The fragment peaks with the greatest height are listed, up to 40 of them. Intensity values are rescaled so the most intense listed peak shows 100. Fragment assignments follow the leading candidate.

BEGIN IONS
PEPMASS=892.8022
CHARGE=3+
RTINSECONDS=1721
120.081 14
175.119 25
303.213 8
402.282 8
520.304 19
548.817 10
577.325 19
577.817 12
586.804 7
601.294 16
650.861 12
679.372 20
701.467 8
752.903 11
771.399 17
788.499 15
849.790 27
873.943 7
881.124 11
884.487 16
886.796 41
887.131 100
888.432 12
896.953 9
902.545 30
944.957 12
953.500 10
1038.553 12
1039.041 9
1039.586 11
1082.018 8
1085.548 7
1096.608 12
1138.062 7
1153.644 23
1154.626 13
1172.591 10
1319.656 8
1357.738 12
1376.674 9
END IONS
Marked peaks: 120.08: imm F, 175.12: y1, 303.21: y2, 402.28: y3, 520.30: y9++, 548.82: y10++, 577.33: y11++, 586.80: b11++, 601.29: b5, 650.86: y12++, 679.37: y13++, 701.47: y6, 752.90: y14++, 771.40: b7, 788.50: y7, 849.79: y24+++, 884.49: b8, 886.80: precursor-H2O+++, 887.13: precursor-NH3+++, 888.43: y17-NH3++, 896.95: y17++, 902.55: y8, 944.96: b18++, 953.50: y18++, 1038.55: y20++, 1039.59: y9, 1085.55: b10, 1096.61: y10, 1138.06: b22++, 1153.64: y11, 1172.59: b11, 1319.66: b12, 1357.74: y13, 1376.67: b13
Assignment: ETRVDAVLSNSFGFGGHNSSVIVKR (firm, 99%)
Modified residues: none; Precursor error: +2.5 ppm; Intensity explained: 91%; Bond coverage: 17 of 24; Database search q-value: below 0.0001; From protein: 3-oxoacyl-[acyl-carrier-protein] synthase 2 (Amuc_1327, B2UKM8); Protein positions: 389-413; Observed mass: 2675.385 Da

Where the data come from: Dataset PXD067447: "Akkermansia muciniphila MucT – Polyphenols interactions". Origin (species): Akkermansia muciniphila ATCC BAA-835. The sample: strain: MucT (ATCC BAA-835); material: cells; medium: basal medium; treatment: vehicle control; time: 21 h. The proteins were cleaved with trypsin. Measured on Orbitrap Exploris 480 (HCD).